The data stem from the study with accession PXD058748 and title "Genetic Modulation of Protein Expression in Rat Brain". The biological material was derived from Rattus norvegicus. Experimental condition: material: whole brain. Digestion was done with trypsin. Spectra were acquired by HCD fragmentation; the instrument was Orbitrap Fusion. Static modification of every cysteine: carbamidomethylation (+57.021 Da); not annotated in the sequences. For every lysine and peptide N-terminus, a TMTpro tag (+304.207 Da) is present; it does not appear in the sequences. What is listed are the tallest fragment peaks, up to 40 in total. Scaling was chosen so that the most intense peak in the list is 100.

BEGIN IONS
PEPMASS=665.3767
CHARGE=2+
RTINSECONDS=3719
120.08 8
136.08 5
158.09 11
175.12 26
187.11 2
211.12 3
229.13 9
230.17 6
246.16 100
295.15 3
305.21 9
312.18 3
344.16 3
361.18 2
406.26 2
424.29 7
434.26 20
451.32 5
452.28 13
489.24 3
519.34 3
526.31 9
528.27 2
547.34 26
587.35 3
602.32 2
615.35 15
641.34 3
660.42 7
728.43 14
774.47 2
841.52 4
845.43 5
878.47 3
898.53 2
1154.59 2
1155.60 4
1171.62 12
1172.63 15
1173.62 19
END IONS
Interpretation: FYLLGADAR 0.99
Formula: C56[13C]7H97N13[15N]2O16; Theoretical neutral mass: 1328.7413 Da; Mass error: -1.9 ppm; Matched intensity: 61%; Cleavages seen: 8 of 8; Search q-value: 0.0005; Taxon: Rattus norvegicus
Identified fragments:
| m/z | ion |
|---|---|
| 120.08 | imm F |
| 136.08 | imm Y |
| 158.09 | y1-NH3 |
| 175.12 | y1 |
| 229.13 | y2-NH3 |
| 246.16 | y2 |
| 305.21 | whole tag |
| 344.16 | y3-NH3 |
| 361.18 | y3 |
| 424.29 | a1 |
| 452.28 | b1 |
| 489.24 | y5 |
| 587.35 | a2 |
| 602.32 | y6 |
| 615.35 | b2 |
| 728.43 | b3 |
| 841.52 | b4 |
| 878.47 | y8 |
| 898.53 | b5 |